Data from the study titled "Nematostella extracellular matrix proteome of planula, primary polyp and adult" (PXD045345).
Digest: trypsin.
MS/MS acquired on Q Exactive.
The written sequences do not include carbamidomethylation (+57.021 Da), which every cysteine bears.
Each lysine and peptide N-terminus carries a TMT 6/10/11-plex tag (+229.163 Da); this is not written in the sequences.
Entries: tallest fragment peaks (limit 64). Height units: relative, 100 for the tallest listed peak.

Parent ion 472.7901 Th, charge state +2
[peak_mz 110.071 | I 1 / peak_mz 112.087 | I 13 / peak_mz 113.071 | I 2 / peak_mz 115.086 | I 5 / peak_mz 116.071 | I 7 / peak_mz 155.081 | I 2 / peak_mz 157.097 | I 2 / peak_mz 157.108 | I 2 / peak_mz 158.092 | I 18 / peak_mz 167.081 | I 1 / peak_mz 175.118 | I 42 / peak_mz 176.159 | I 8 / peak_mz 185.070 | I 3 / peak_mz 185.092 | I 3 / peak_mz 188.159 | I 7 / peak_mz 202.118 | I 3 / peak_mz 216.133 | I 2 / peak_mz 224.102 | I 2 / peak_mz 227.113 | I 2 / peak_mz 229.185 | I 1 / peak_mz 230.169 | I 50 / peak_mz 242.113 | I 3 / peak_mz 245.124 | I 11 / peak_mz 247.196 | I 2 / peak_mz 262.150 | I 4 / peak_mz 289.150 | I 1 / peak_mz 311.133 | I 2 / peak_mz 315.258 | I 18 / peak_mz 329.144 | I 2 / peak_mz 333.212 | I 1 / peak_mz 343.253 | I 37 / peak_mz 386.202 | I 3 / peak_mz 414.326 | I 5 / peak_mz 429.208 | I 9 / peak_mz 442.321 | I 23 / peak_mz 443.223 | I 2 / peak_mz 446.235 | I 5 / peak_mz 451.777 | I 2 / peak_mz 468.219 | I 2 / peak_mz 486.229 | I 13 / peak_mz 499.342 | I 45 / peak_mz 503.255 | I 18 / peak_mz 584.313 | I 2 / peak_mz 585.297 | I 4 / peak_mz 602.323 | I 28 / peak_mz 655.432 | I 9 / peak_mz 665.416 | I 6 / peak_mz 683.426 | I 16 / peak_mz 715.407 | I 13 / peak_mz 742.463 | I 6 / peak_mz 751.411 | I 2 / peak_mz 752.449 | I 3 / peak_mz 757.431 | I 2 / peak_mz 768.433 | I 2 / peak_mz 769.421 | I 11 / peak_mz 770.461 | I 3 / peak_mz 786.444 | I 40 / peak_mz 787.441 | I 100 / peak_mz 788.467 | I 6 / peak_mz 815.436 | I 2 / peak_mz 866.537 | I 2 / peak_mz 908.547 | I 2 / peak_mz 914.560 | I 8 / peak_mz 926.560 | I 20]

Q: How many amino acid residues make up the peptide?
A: Residues: 7.

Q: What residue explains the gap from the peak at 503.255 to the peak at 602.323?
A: The match is valine (V): gap 99.068, residue mass 99.068.

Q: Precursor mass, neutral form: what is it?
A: The neutral mass is 943.566 Da, from (m/z − 1.00728) × 2.

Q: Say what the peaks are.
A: 175.118: y1 | 262.150: y2 | 446.235: y4 | 503.255: y5 | 602.323: y6 | 343.253: b1 | 442.321: b2 | 499.342: b3 | 683.426: b5 | 770.461: b6 | 157.108: y1-18 | 158.092: y1-17 | 245.124: y2-17 | 429.208: y4-17 | 486.229: y5-17 | 584.313: y6-18 | 585.297: y6-17 | 665.416: b5-18 | 752.449: b6-18 | 315.258: a1 | 414.326: a2 | 655.432: a5 | 742.463: a6 | 155.081: int GP | 157.097: int VG | 167.081: int PS-18 | 185.092: int PS | 224.102: int GPS-18 | 242.113: int GPS | 329.144: int GPSS | 112.087: Imm-R-17 | 230.169: tag ion

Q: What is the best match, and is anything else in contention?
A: LVGPSSR
Confidence in the match: 0.99

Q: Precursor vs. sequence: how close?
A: The calculated value is m/z 472.7900, and the resulting error is +0.3 ppm.

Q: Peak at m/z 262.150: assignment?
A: The ion y2 gives the peak at m/z 262.150; it corresponds to the last 2 residues (SR), charge 1+.

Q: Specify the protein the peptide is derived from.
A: Sushi domain-containing protein (NEMVEDRAFT_v1g17292, A7SPE6), residues 35 to 41.

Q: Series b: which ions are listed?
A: b1, b2, b3, b5 and b6.